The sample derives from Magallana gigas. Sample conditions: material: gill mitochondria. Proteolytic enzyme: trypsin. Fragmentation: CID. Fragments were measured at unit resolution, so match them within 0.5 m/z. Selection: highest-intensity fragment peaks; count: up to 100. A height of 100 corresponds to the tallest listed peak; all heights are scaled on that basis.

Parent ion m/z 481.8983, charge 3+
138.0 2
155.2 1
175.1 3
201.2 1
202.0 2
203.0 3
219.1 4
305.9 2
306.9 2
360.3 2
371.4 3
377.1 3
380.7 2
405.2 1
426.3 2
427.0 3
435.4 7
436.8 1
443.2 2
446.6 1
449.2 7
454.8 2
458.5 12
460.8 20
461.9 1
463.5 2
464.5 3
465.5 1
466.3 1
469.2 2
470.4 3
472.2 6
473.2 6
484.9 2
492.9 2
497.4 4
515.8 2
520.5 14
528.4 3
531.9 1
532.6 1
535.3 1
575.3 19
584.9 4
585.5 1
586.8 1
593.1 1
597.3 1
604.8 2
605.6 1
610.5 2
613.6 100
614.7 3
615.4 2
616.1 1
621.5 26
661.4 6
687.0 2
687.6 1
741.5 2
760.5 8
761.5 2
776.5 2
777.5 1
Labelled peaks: 175.1 y1 +R, 497.4 y4 +HQG, 371.4 y6^2 +MI, 435.4 y7^2 +Q, 484.9 y8^2 +V, 520.5 y9^2 +A, 584.9 y10^2 +E, 613.6 y11^2 +G, 687.0 y12^2 +M(+15.99), 458.5 y12^3, 219.1 b2 +AM(+15.99), 575.3 b6
Plausible peptides:
1. AM(+15.99)GEAVQMIHQGR | very strong, 99%
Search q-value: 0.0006
Order taken from the database: M8-I9, H10-G12